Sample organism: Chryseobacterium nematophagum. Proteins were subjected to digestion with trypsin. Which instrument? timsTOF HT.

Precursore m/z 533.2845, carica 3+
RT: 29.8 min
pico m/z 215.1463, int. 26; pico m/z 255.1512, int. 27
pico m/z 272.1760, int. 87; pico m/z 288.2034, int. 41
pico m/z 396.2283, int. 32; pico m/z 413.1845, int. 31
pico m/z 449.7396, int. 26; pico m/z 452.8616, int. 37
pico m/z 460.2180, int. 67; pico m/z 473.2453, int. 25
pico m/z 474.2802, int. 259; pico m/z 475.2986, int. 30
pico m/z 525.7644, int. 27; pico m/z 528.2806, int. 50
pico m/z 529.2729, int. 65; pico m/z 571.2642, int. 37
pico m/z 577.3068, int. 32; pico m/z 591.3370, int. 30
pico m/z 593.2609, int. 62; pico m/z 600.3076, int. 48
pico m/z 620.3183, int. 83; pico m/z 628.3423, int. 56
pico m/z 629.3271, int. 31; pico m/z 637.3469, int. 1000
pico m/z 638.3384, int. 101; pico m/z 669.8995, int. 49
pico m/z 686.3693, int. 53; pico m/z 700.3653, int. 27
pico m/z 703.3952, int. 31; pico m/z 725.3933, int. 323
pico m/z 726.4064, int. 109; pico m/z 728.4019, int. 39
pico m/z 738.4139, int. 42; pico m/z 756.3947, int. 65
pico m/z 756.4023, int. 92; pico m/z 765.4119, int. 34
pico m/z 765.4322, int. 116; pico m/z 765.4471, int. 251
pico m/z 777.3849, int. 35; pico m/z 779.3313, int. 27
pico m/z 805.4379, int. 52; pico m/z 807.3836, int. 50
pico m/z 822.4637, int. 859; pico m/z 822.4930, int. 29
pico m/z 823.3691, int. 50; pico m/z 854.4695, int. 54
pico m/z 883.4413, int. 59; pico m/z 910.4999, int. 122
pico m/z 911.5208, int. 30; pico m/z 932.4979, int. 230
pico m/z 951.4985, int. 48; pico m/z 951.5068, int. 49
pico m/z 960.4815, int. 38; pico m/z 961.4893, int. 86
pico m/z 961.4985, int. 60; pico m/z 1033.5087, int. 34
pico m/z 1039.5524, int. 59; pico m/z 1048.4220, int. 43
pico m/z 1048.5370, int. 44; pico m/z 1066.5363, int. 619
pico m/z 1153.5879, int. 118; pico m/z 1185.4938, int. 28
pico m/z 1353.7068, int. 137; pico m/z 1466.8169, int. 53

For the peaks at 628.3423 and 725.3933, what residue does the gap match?
The gap comes to 97.0510. The residue that fits is proline (P), residue mass 97.0528.

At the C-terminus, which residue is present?
Arginine, symbol R.

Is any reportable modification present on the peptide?
Nope.

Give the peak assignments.
272.1760: y2 +PR, 529.2729: y4 +QE, 628.3423: y5 +V, 725.3933: y6 +P, 910.4999: y8 +GK, 1039.5524: y9 +E, 1153.5879: y10 +N, 577.3068: y10^2+, 1353.7068: y12 +SL, 1466.8169: y13 +I

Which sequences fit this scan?
MISLNEGKPVQEPR - 0.99